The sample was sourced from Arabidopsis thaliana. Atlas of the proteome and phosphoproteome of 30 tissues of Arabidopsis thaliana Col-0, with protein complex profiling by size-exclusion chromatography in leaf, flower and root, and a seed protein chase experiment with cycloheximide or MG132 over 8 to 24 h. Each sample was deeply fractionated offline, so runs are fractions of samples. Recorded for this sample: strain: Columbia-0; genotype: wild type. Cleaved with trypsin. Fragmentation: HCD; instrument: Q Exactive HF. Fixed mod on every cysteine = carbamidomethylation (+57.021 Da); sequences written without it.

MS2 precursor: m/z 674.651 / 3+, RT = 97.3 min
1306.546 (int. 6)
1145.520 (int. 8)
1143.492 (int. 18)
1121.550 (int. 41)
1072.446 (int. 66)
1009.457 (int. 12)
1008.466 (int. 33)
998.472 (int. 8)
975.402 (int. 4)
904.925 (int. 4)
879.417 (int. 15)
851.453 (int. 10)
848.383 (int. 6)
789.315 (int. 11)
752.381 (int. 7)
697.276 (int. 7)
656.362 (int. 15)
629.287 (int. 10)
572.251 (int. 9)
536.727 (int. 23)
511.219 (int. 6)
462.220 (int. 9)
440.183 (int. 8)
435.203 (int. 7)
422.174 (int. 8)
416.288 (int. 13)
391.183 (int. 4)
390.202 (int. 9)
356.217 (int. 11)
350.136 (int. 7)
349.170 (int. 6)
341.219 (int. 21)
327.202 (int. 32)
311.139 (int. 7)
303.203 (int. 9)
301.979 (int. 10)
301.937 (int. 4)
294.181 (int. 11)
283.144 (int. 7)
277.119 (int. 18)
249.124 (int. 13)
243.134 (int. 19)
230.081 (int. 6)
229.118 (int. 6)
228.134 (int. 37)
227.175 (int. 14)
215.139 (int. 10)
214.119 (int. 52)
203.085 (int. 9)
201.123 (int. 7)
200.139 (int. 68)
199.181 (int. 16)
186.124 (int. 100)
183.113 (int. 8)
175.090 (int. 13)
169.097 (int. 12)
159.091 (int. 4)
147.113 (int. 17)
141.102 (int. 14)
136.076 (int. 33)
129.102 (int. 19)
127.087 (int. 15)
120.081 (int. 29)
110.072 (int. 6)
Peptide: NVLLEFYAPWCGHCQK, probability 0.50 or NVLIEFYAPWCGHCQK, probability 0.50
The sequence fits with Ile and with Leu.
Peak identities under the best match: 110.072 (imm(H)); 120.081 (imm(F)); 129.102 (y1-H2O); 136.076 (imm(Y)); 141.102 (internal AP-CO); 147.113 (y1); 159.091 (imm(W)); 169.097 (internal AP); 186.124 (a2); 199.181 (internal LL-CO); 214.119 (b2); 215.139 (internal LE-CO); 227.175 (internal LL); 243.134 (internal LE); 249.124 (internal EF-CO); 277.119 (internal EF); 283.144 (internal FY-CO); 311.139 (internal FY); 327.202 (b3); 356.217 (internal LLE); 390.202 (internal LEF); 422.174 (internal EFY-H2O); 435.203 (y3); 440.183 (internal EFY); 511.219 (internal EFYA); 536.727 (y8^2+); 572.251 (y4); 629.287 (y5); 789.315 (y6); 848.383 (y13^2+); 904.925 (y14^2+); 975.402 (y7); 1072.446 (y8); 1143.492 (y9); 1306.546 (y10)